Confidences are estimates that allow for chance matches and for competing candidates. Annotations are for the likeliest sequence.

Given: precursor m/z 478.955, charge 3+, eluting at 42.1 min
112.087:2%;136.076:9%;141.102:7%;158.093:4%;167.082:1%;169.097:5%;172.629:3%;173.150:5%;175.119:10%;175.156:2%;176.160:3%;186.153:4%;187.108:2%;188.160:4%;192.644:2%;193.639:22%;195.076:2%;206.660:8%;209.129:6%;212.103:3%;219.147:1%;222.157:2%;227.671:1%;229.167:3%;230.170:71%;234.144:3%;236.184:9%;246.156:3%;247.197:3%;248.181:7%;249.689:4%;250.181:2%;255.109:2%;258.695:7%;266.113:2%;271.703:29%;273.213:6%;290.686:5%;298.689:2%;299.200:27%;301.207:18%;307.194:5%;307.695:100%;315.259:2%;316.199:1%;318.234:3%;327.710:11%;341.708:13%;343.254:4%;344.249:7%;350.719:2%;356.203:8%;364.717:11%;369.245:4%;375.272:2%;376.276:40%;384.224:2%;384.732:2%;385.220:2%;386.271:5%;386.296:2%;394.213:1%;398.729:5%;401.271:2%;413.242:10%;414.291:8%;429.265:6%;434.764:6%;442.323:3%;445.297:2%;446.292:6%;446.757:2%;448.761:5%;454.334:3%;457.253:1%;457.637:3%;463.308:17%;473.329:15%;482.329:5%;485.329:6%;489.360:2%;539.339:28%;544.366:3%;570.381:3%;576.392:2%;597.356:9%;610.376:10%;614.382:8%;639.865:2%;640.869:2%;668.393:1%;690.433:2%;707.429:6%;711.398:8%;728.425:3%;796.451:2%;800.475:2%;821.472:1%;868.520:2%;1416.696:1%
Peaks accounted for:
ion	m/z
y1	376.28
y2	539.34
y3	610.38
y4	707.43
y5	821.47
b1	386.27
b1++	193.64
b2++	250.18
b3	614.38
b3++	307.70
b4	728.43
b4++	364.72
b5++	413.24
b6++	448.76
b2-NH3	482.33
b3-NH3	597.36
b3-H2O++	298.69
b4-NH3	711.40
b4-NH3++	356.20
imm R-NH3	112.09
imm Y	136.08
cleaved tag	230.17
Likeliest peptide: (tmt)-RIDNPAYK(tmt), almost certain, 99%
Mods: a TMT 6/10/11-plex tag on the N-terminus and a TMT 6/10/11-plex tag on K8 | Chemical formula: C59[13C]8H109N15[15N]2O17 | Bond coverage: 7 of 7 | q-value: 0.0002 | Observed mass: 1433.843 Da | Stretches of unproven order: none

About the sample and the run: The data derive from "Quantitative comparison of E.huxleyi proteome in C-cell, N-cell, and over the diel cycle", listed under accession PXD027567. The sample derives from Emiliania huxleyi. The sample was digested using trypsin. Precursors were fragmented using HCD; instrument: Q Exactive HF.